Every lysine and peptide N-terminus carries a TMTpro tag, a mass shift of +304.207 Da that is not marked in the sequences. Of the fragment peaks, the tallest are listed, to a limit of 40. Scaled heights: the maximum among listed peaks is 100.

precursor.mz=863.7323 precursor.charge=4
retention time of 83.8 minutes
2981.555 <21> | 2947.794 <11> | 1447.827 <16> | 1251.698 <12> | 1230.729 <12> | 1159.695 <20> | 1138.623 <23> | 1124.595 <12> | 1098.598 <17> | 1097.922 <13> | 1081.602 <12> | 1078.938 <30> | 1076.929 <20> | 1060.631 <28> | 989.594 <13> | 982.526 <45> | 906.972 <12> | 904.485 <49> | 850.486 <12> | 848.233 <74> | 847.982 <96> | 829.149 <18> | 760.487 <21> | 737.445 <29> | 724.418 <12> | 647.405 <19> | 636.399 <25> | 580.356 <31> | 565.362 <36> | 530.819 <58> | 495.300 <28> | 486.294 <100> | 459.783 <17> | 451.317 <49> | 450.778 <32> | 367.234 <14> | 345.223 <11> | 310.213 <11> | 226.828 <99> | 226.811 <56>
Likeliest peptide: TALGLGTAAVATTGSASGNVPVLGVGGMTANK (prob. 90%)
PTMs: only the fixed ones
Molecular formula: C136[13C]14H257N37[15N]4O48S
Theoretical neutral mass: 3450.9001 Da
Error: -0.0 ppm
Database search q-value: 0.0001
Protein: Cell wall surface anchor family protein (Bd2734, Q6MJN8)
Position in protein: 640-671
Measured neutral mass: 3450.900 Da
Ions assigned: 451.317 is y1 +K, 565.362 is y2 +N, 636.399 is y3 +A, 737.445 is y4 +T, 982.526 is y7 +GGM, 1081.602 is y8 +V, 1138.623 is y9 +G, 1251.698 is y10 +L, 1447.827 is y12 +PV, 724.418 is y12++, 647.405 is b4, 760.487 is b5 +L, 989.594 is b8 +GTA, 1060.631 is b9 +A, 1159.695 is b10 +V, 1230.729 is b11 +A, 850.486 is y5-H2O, 310.213 is PVL internal, 367.234 is PVLG internal

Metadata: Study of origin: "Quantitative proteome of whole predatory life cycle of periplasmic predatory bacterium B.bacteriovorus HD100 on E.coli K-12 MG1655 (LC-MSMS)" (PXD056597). Organism(s): Bdellovibrio bacteriovorus HD100. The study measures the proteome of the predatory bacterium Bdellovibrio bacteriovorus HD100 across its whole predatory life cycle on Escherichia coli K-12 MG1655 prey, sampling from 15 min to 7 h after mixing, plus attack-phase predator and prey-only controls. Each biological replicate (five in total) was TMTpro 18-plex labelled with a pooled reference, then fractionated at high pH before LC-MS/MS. Experimental condition: strain: HD100 and K-12 MG1655; material: cell pellet; genotype: wild type; medium: Ca/HEPES buffer. Cleaved with trypsin. Mass spectrometer: Orbitrap Fusion Lumos.